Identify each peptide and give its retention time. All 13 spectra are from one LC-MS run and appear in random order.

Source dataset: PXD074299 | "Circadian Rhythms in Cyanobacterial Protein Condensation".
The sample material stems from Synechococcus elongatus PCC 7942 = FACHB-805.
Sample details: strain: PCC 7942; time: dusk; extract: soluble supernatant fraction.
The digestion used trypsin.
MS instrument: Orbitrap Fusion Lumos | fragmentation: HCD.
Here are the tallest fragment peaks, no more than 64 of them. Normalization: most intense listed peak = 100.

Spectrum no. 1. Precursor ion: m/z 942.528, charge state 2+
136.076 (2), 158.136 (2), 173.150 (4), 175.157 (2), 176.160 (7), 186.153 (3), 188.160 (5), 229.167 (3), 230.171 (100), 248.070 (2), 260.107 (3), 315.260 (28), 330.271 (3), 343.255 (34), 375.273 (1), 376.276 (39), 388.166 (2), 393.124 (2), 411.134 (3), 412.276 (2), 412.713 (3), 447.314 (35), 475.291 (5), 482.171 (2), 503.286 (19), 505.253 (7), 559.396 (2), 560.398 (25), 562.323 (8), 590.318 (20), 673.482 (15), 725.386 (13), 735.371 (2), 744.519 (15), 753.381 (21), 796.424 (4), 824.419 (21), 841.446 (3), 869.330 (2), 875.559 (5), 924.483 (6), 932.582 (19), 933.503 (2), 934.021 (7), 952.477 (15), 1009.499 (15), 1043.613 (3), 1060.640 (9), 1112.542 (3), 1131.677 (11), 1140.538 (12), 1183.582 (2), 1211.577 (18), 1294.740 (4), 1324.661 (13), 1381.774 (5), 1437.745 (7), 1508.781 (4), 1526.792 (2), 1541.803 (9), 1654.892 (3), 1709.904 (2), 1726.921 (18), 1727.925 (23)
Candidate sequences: {"(tmt)-IC(cam)SYAQGMALLAK(tmt)": "near certain"}
Fragment matches: 136.076 -> imm. Y | 230.171 -> cleaved tag | 248.070 -> int. C(cam)S | 260.107 -> int. GMA | 315.260 -> a1 | 343.255 -> b1 | 376.276 -> y1 | 388.166 -> int. AQGM | 393.124 -> int. C(cam)SY-18 | 411.134 -> int. C(cam)SY | 447.314 -> y2 | 475.291 -> a2 | 482.171 -> int. C(cam)SYA | 503.286 -> b2 | 560.398 -> y3 | 562.323 -> a3 | 590.318 -> b3 | 673.482 -> y4 | 725.386 -> a4 | 735.371 -> b4-18 | 744.519 -> y5 | 753.381 -> b4 | 796.424 -> a5 | 824.419 -> b5 | 875.559 -> y6 | 924.483 -> a6 | 932.582 -> y7 | 934.021 -> parent-17(2+) | 952.477 -> b6 | 1009.499 -> b7 | 1043.613 -> y8-17 | 1060.640 -> y8 | 1112.542 -> a8 | 1131.677 -> y9 | 1140.538 -> b8 | 1183.582 -> a9 | 1211.577 -> b9 | 1294.740 -> y10 | 1324.661 -> b10 | 1381.774 -> y11 | 1437.745 -> b11 | 1508.781 -> b12 | 1541.803 -> y12
Eluted at 83.0 min

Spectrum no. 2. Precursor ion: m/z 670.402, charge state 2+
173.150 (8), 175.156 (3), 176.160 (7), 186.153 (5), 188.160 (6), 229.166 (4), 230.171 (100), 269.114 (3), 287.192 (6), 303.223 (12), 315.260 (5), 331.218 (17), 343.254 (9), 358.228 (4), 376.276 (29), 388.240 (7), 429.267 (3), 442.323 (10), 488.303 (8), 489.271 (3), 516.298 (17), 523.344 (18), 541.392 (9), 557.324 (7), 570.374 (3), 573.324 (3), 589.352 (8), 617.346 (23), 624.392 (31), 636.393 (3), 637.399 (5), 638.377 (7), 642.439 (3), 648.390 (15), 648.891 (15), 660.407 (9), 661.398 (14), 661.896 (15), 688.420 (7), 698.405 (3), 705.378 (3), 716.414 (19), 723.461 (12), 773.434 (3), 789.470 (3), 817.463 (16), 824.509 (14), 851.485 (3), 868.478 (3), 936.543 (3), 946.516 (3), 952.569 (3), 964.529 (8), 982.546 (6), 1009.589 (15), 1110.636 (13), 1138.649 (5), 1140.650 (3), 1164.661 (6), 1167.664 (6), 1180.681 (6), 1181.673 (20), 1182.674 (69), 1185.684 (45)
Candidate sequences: {"(tmt)-TGQTVTFK(tmt)": "near certain"}
Fragment matches: 230.171 -> cleaved tag | 303.223 -> a1 | 331.218 -> b1 | 376.276 -> y1 | 388.240 -> b2 | 488.303 -> a3 | 516.298 -> b3 | 523.344 -> y2 | 589.352 -> a4 | 617.346 -> b4 | 624.392 -> y3 | 661.398 -> parent-18(2+) | 661.896 -> parent-17(2+) | 688.420 -> a5 | 698.405 -> b5-18 | 716.414 -> b5 | 723.461 -> y4 | 789.470 -> a6 | 817.463 -> b6 | 824.509 -> y5 | 936.543 -> a7 | 946.516 -> b7-18 | 952.569 -> y6 | 964.529 -> b7 | 1009.589 -> y7
Eluted at 62.2 min

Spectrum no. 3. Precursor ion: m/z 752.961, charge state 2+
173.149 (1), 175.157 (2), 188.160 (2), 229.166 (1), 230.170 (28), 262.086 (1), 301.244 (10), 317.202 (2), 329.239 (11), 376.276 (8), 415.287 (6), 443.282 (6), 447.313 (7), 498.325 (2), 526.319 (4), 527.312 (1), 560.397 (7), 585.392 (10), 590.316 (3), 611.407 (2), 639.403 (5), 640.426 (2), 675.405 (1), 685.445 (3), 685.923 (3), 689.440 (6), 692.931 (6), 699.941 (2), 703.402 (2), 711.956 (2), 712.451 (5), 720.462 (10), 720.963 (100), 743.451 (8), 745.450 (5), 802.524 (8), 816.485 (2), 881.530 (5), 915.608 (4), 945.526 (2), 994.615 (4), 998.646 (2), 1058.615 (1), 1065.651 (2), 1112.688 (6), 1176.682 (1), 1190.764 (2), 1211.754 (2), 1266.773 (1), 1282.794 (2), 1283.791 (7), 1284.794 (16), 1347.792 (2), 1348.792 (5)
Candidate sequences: {"(tmt)-VNM(ox)ILELAK(tmt)": "near certain"}
Fragment matches: 230.170 -> cleaved tag | 301.244 -> a1 | 329.239 -> b1 | 376.276 -> y1 | 415.287 -> a2 | 443.282 -> b2 | 447.313 -> y2 | 526.319 -> b3-64 | 560.397 -> y3 | 590.316 -> b3 | 639.403 -> b4-64 | 675.405 -> a4 | 689.440 -> y4 | 703.402 -> b4 | 720.963 -> parent-64(2+) | 802.524 -> y5 | 816.485 -> b5 | 881.530 -> b6-64 | 915.608 -> y6 | 945.526 -> b6 | 994.615 -> b7-64 | 998.646 -> y7-64 | 1058.615 -> b7 | 1065.651 -> b8-64 | 1112.688 -> y8-64 | 1176.682 -> y8
Eluted at 81.4 min

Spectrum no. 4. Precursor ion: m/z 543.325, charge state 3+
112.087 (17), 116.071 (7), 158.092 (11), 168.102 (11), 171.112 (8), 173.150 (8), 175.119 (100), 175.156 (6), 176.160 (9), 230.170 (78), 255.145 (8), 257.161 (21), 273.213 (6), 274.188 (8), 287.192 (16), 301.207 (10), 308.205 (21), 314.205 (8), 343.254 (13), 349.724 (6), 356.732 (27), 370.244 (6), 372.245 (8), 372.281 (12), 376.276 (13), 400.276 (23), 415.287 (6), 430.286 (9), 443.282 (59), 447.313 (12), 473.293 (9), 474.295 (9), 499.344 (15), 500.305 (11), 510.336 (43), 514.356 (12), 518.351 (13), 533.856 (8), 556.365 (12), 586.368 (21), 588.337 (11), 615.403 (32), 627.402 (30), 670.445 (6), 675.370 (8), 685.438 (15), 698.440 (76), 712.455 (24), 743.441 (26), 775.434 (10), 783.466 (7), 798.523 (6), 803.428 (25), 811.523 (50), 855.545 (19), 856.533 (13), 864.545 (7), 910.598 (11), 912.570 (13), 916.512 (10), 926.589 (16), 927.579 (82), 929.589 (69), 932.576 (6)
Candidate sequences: {"(tmt)-LMNSQLPPAAK(tmt)": "near certain"}
Fragment matches: 230.170 -> cleaved tag | 308.205 -> y4(2+) | 343.254 -> b1 | 356.732 -> y5(2+) | 376.276 -> y1 | 430.286 -> y2-17 | 447.313 -> y2 | 474.295 -> b2 | 518.351 -> y3 | 588.337 -> b3 | 615.403 -> y4 | 675.370 -> b4 | 712.455 -> y5 | 775.434 -> a5 | 803.428 -> b5 | 916.512 -> b6
Further peaks fit a co-eluting peptide: (tmt)-GLVGAAIVR (2+, m/z 542.86): 175.119 -> y1 | 274.188 -> y2 | 400.276 -> b2 | 499.344 -> b3 | 556.365 -> b4 | 586.368 -> y6 | 627.402 -> b5 | 685.438 -> y7 | 698.440 -> b6 | 798.523 -> y8 | 811.523 -> b7 | 910.598 -> b8
Eluted at 67.3 min

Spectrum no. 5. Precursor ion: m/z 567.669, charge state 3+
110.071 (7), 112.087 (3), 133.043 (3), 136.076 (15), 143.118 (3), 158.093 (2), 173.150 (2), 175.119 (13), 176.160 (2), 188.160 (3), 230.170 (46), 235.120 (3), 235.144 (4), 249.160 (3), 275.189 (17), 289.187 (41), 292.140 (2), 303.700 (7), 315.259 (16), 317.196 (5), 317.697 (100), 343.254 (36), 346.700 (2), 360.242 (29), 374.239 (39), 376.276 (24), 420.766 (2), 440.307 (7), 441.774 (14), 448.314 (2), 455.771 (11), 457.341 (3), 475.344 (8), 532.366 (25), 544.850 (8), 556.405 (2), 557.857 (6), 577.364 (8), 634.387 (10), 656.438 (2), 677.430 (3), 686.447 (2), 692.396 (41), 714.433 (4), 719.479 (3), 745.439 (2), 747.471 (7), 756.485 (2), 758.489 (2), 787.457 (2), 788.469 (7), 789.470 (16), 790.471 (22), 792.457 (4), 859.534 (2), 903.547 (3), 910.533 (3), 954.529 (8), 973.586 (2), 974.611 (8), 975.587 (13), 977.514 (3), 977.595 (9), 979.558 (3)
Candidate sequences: {"(tmt)-IPHGLYVC(cam)GVK(tmt)": "near certain"}
Fragment matches: 110.071 -> imm. H | 133.043 -> imm. C(cam) | 136.076 -> imm. Y | 230.170 -> cleaved tag | 235.120 -> int. PH | 289.187 -> b3(2+) | 292.140 -> int. PHG | 315.259 -> a1 | 317.697 -> b4(2+) | 343.254 -> b1 | 346.700 -> y4(2+) | 374.239 -> b5(2+) | 376.276 -> y1 | 440.307 -> b2 | 455.771 -> b6(2+) | 457.341 -> y2-18 | 475.344 -> y2 | 532.366 -> y3 | 577.364 -> b3 | 634.387 -> b4 | 692.396 -> y4 | 719.479 -> a5 | 747.471 -> b5 | 910.533 -> b6 | 954.529 -> y6
Eluted at 69.5 min

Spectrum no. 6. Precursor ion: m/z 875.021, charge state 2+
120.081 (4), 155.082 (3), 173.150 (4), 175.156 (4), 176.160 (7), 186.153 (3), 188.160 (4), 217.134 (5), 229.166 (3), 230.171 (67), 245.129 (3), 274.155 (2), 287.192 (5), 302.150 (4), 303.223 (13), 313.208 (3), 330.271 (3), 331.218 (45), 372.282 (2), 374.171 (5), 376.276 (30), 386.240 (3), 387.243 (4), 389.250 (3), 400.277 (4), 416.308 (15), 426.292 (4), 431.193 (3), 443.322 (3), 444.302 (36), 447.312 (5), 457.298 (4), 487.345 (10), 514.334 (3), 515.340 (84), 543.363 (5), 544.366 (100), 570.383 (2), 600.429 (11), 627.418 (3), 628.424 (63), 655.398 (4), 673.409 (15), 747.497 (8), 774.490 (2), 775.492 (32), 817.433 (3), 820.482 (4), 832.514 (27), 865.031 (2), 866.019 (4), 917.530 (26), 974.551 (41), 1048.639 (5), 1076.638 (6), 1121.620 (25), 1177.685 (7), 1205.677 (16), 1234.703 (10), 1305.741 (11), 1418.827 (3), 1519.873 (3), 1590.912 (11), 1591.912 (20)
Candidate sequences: {"(tmt)-TIALFGPFEPAK(tmt)": "near certain"}
Fragment matches: 120.081 -> imm. F | 155.082 -> int. GP | 217.134 -> int. PF-28 | 230.171 -> cleaved tag | 245.129 -> int. PF | 302.150 -> int. FGP | 303.223 -> a1 | 331.218 -> b1 | 374.171 -> int. PFE | 376.276 -> y1 | 416.308 -> a2 | 426.292 -> b2-18 | 431.193 -> int. GPFE | 444.302 -> b2 | 447.312 -> y2 | 487.345 -> a3 | 515.340 -> b3 | 544.366 -> y3 | 600.429 -> a4 | 628.424 -> b4 | 655.398 -> y4-18 | 673.409 -> y4 | 747.497 -> a5 | 775.492 -> b5 | 820.482 -> y5 | 832.514 -> b6 | 866.019 -> parent-18(2+) | 917.530 -> y6 | 974.551 -> y7 | 1048.639 -> a8 | 1076.638 -> b8 | 1121.620 -> y8 | 1177.685 -> a9 | 1205.677 -> b9 | 1234.703 -> y9 | 1305.741 -> y10 | 1418.827 -> y11
Eluted at 88.9 min

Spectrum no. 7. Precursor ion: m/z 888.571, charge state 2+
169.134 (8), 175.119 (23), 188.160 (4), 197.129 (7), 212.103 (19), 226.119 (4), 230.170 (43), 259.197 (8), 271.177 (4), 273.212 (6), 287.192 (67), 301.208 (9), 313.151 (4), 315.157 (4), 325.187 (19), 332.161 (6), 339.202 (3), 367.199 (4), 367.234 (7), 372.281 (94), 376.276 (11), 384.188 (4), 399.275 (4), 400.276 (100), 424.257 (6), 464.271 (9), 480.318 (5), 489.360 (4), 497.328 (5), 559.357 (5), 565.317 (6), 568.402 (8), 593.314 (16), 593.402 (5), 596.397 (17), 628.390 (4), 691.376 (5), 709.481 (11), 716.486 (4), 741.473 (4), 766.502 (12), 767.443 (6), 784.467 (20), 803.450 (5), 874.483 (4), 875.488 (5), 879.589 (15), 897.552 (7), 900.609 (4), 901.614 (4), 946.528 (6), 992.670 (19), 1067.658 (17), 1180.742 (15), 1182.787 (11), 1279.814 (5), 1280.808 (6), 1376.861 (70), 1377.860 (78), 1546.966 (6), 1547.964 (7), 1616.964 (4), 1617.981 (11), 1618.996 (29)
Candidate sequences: {"(tmt)-GIPVLGLLPQSALLR": "near certain"}
Fragment matches: 169.134 -> int. PV-28 | 175.119 -> y1 | 197.129 -> int. PV | 226.119 -> int. PQ | 230.170 -> cleaved tag | 259.197 -> a1 | 271.177 -> y2-17 | 287.192 -> b1 | 313.151 -> int. PQS | 339.202 -> int. LPQ | 367.234 -> int. PVLG | 372.281 -> a2 | 384.188 -> int. PQSA | 400.276 -> b2 | 480.318 -> int. PVLGL | 497.328 -> b3 | 559.357 -> y5 | 568.402 -> a4 | 593.402 -> int. PVLGLL | 596.397 -> b4 | 709.481 -> b5 | 766.502 -> b6 | 767.443 -> y7-17 | 784.467 -> y7 | 879.589 -> b7 | 897.552 -> y8 | 992.670 -> b8 | 1067.658 -> y10 | 1180.742 -> y11 | 1279.814 -> y12 | 1280.808 -> y12+i | 1376.861 -> y13 | 1377.860 -> y13+i
Further peaks fit a co-eluting peptide: (tmt)-AYEPLAALNLLK(tmt) (2+, m/z 887.55): 376.276 -> y1 | 464.271 -> b2 | 489.360 -> y2 | 593.314 -> b3 | 716.486 -> y4 | 803.450 -> b5 | 874.483 -> b6 | 900.609 -> y6
Eluted at 99.1 min

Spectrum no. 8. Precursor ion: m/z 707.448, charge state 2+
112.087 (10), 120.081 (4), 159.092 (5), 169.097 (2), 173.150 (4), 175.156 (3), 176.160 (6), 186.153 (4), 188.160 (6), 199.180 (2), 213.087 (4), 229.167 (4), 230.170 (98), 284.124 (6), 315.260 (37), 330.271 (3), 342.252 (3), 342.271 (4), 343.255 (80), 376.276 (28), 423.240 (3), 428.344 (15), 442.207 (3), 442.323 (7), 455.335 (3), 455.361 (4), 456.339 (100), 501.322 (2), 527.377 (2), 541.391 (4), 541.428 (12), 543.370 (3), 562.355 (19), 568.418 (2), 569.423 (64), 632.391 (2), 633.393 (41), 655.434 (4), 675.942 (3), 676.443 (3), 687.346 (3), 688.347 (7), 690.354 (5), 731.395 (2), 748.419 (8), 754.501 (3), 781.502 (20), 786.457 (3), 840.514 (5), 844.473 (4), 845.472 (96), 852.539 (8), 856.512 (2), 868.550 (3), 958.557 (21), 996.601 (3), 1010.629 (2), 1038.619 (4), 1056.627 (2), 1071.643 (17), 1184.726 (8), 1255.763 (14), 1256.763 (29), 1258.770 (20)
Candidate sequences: {"(tmt)-LLLPDAWK(tmt)": "near certain"}
Fragment matches: 159.092 -> imm. W | 213.087 -> int. PD | 230.170 -> cleaved tag | 284.124 -> int. PDA | 315.260 -> a1 | 343.255 -> b1 | 376.276 -> y1 | 423.240 -> y5(2+) | 428.344 -> a2 | 456.339 -> b2 | 541.428 -> a3 | 562.355 -> y2 | 569.423 -> b3 | 633.393 -> y3 | 731.395 -> y4-17 | 748.419 -> y4 | 781.502 -> b5 | 845.472 -> y5 | 852.539 -> b6 | 958.557 -> y6 | 1010.629 -> a7 | 1038.619 -> b7 | 1071.643 -> y7
Eluted at 87.9 min

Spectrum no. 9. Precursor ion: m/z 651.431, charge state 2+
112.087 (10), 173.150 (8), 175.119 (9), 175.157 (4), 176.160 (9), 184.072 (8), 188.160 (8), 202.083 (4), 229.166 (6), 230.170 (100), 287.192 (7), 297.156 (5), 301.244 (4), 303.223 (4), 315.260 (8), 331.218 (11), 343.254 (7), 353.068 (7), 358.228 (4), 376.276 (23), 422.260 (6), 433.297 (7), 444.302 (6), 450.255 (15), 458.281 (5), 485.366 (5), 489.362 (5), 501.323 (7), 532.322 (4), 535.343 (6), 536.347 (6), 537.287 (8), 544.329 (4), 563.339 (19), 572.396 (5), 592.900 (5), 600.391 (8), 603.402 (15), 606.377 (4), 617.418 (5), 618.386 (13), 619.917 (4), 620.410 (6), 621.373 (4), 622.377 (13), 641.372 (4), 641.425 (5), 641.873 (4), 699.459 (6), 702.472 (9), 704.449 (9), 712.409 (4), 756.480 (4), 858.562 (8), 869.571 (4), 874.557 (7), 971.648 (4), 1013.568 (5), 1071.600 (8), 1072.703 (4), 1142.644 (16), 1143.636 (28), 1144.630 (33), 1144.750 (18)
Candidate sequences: {"(tmt)-TLGVVGLGK(tmt)": "near certain"}
Fragment matches: 230.170 -> cleaved tag | 303.223 -> a1 | 331.218 -> b1 | 376.276 -> y1 | 433.297 -> y2 | 444.302 -> b2 | 501.323 -> b3 | 572.396 -> a4 | 600.391 -> b4 | 603.402 -> y4 | 699.459 -> b5 | 702.472 -> y5 | 756.480 -> b6 | 858.562 -> y7 | 869.571 -> b7 | 971.648 -> y8
Eluted at 72.3 min

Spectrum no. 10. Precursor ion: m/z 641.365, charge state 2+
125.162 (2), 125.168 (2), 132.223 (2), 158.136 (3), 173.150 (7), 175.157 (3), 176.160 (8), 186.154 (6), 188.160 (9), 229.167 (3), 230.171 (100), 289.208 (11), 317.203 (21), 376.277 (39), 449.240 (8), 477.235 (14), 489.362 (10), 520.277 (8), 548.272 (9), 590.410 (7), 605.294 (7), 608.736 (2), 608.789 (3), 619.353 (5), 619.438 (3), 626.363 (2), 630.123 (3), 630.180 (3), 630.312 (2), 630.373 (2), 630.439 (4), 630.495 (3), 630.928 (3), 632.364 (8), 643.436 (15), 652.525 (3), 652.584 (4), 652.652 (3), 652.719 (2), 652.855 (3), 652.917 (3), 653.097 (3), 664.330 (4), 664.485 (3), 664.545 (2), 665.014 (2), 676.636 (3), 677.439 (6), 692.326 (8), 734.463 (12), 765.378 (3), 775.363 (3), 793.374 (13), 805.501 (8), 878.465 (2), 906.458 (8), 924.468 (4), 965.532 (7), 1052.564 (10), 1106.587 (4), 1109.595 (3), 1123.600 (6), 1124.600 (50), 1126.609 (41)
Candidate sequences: {"(tmt)-SC(cam)AGSTIK(tmt)": "near certain"}
Fragment matches: 230.171 -> cleaved tag | 289.208 -> a1 | 317.203 -> b1 | 376.277 -> y1 | 449.240 -> a2 | 477.235 -> b2 | 489.362 -> y2 | 520.277 -> a3 | 548.272 -> b3 | 590.410 -> y3 | 605.294 -> b4 | 632.364 -> parent-18(2+) | 664.330 -> a5 | 677.439 -> y4 | 692.326 -> b5 | 734.463 -> y5 | 765.378 -> a6 | 775.363 -> b6-18 | 793.374 -> b6 | 805.501 -> y6 | 878.465 -> a7 | 906.458 -> b7 | 965.532 -> y7
Eluted at 54.9 min

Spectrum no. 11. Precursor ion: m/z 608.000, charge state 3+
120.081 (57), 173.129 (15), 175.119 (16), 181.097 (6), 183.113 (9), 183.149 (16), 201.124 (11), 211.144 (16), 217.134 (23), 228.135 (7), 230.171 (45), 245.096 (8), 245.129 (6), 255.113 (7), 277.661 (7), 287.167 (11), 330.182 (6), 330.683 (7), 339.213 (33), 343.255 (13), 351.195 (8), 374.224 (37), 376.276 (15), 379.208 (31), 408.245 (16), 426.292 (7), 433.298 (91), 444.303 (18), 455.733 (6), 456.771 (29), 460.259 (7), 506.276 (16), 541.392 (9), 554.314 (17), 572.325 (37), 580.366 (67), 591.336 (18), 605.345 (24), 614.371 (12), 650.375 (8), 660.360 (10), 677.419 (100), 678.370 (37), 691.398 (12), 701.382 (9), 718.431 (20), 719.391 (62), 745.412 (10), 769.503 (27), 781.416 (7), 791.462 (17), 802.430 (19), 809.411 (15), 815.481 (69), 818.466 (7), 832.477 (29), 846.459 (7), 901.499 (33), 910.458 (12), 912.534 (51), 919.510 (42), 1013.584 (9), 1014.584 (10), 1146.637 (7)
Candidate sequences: {"(tmt)-LTM(ox)SMTPPLVSMLR": "near certain"}
Fragment matches: 175.119 -> y1 | 230.171 -> cleaved tag | 245.129 -> y4-17(2+) | 343.255 -> b1 | 408.245 -> y7(2+) | 426.292 -> b2-18 | 444.303 -> b2 | 456.771 -> y8(2+) | 506.276 -> y4 | 591.336 -> b3 | 605.345 -> y5 | 614.371 -> b4-64 | 650.375 -> a4 | 660.360 -> b4-18 | 678.370 -> b4 | 718.431 -> y6 | 745.412 -> b5-64 | 781.416 -> a5 | 809.411 -> b5 | 815.481 -> y7 | 846.459 -> b6-64 | 910.458 -> b6 | 912.534 -> y8 | 1013.584 -> y9 | 1014.584 -> y9+i
Eluted at 88.2 min

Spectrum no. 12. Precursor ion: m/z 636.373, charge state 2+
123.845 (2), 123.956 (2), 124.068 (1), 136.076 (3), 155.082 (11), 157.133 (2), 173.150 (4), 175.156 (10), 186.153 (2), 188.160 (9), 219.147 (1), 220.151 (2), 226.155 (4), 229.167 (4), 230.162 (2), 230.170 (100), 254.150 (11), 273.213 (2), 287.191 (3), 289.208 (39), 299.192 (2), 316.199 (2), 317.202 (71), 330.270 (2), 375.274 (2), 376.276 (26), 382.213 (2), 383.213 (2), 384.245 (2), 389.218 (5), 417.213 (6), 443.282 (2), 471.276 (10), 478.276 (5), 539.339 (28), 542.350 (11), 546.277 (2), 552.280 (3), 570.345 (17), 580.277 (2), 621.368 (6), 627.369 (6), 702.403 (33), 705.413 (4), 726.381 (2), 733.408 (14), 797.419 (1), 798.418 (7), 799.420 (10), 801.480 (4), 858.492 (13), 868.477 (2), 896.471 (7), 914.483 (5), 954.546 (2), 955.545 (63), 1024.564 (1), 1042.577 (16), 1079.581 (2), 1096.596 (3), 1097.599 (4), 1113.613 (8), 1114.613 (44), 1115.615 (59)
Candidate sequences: {"(tmt)-SPGVYYK(tmt)": "near certain"}
Fragment matches: 136.076 -> imm. Y | 155.082 -> int. PG | 230.170 -> cleaved tag | 254.150 -> int. PGV | 289.208 -> a1 | 317.202 -> b1 | 376.276 -> y1 | 417.213 -> int. PGVY | 443.282 -> a3 | 471.276 -> b3 | 478.276 -> y6(2+) | 539.339 -> y2 | 542.350 -> a4 | 570.345 -> b4 | 580.277 -> int. PGVYY | 627.369 -> parent-18(2+) | 702.403 -> y3 | 705.413 -> a5 | 733.408 -> b5 | 858.492 -> y5 | 868.477 -> a6 | 896.471 -> b6 | 955.545 -> y6
Eluted at 61.3 min

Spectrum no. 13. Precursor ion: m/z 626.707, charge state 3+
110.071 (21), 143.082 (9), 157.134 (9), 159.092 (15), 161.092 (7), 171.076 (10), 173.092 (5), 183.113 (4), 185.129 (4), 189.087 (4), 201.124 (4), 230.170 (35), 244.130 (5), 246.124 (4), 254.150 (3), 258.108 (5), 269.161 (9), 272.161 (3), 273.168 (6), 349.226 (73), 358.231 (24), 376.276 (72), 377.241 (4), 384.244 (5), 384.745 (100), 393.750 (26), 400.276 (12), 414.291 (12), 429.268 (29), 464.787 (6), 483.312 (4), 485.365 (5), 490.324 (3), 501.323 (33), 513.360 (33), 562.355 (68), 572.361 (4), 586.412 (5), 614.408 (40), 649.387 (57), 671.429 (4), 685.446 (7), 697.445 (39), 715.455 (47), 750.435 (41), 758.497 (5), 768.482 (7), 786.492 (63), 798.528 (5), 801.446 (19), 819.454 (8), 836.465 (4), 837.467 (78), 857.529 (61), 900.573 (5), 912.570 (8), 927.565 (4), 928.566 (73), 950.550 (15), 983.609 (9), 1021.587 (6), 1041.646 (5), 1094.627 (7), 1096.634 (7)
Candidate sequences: {"(tmt)-GITITAAAISTSWK(tmt)": "near certain"}
Fragment matches: 143.082 -> int. AA | 157.134 -> int. AI-28 | 159.092 -> imm. W | 161.092 -> int. ST-28 | 171.076 -> int. ST-18 | 173.092 -> int. TA | 183.113 -> int. IS-18 | 185.129 -> int. AI | 189.087 -> int. ST | 201.124 -> int. IS | 230.170 -> cleaved tag | 244.130 -> int. TAA | 254.150 -> int. AIS-18 | 272.161 -> int. AIS | 273.168 -> y2-17(2+) | 376.276 -> y1 | 400.276 -> b2 | 429.268 -> int. ITIT | 483.312 -> b3-18 | 501.323 -> b3 | 562.355 -> y2 | 586.412 -> a4 | 614.408 -> b4 | 649.387 -> y3 | 697.445 -> b5-18 | 715.455 -> b5 | 750.435 -> y4 | 758.497 -> a6 | 768.482 -> b6-18 | 786.492 -> b6 | 819.454 -> y5-18 | 837.467 -> y5 | 857.529 -> b7 | 900.573 -> a8 | 928.566 -> b8 | 950.550 -> y6 | 1021.587 -> y7 | 1041.646 -> b9
Eluted at 82.9 min